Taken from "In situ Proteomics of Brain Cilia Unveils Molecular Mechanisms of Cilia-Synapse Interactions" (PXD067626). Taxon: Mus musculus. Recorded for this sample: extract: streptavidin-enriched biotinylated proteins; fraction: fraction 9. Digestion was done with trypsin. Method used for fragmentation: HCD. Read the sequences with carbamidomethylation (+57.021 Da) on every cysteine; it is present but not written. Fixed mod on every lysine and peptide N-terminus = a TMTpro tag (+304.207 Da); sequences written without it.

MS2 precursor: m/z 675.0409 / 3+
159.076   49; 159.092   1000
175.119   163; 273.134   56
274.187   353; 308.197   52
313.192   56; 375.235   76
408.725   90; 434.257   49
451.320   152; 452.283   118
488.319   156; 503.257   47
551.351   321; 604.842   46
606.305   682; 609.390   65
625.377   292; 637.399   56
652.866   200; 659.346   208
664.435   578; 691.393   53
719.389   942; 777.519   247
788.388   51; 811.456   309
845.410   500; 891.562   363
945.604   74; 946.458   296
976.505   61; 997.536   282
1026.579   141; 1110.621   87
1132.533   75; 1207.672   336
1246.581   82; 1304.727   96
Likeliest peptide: EGDLPPLWWHIVTR (0.99)
Theoretical neutral mass: 2022.1012 Da | Error: -0.1 ppm | Share of listed intensity explained: 56% | Bond coverage: 11 of 13 | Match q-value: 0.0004 | Protein match: NADH dehydrogenase [ubiquinone] 1 beta subcomplex subunit 9 (Ndufb9, Q9CQJ8)
Fragment matches:
159.076   49 ?; 159.092   1000 immonium W
175.119   163 y1; 273.134   56 ?
274.187   353 ?; 308.197   52 internal-LPP
313.192   56 y5^2+; 375.235   76 y3
408.725   90 ?; 434.257   49 b1
451.320   152 ?; 452.283   118 ?
488.319   156 y4; 503.257   47 ?
551.351   321 ?; 604.842   46 ?
606.305   682 b3; 609.390   65 ?
625.377   292 y5; 637.399   56 ?
652.866   200 y10^2+; 659.346   208 ?
664.435   578 ?; 691.393   53 a4
719.389   942 b4; 777.519   247 ?
788.388   51 ?; 811.456   309 y6
845.410   500 ?; 891.562   363 ?
945.604   74 ?; 946.458   296 ?
976.505   61 ?; 997.536   282 y7
1026.579   141 b7; 1110.621   87 y8
1132.533   75 ?; 1207.672   336 y9
1246.581   82 ?; 1304.727   96 y10